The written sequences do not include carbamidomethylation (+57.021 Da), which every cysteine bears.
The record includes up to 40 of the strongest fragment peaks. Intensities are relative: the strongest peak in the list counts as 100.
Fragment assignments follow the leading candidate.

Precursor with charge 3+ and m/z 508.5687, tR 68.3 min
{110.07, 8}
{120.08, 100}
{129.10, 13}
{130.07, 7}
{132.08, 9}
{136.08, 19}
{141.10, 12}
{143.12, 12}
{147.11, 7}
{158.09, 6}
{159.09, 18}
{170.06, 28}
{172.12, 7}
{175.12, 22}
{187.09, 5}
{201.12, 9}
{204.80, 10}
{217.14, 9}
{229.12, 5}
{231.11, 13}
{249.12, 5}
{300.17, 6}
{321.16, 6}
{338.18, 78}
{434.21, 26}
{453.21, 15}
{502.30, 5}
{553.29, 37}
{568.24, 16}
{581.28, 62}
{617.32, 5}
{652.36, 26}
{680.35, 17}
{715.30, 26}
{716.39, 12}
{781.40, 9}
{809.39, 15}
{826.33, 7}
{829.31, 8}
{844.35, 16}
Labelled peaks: imm F at 120.08 | imm Y at 136.08 | y1-NH3+ at 158.09 | y1+ at 175.12 | int VE-CO at 201.12 | int VE at 229.12 | y2-NH3+ at 321.16 | y2+ at 338.18 | b4+ at 434.21 | y3+ at 453.21 | a5+ at 553.29 | y4+ at 568.24 | b5+ at 581.28 | a6+ at 652.36 | b6+ at 680.35 | y5+ at 715.30 | a7+ at 781.40 | b7+ at 809.39 | y6-H2O+ at 826.33 | y6+ at 844.35
First choice: RGYGFVEFDDYR (high)
Formula: C70H94N18O21; Monoisotopic mass: 1522.6841 Da; Explained intensity: 72%; Backbone bonds with an ion: 8 of 11; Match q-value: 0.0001; Measured neutral mass: 1522.684 Da

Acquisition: Peptides were generated by digestion with trypsin. Spectra from Q Exactive.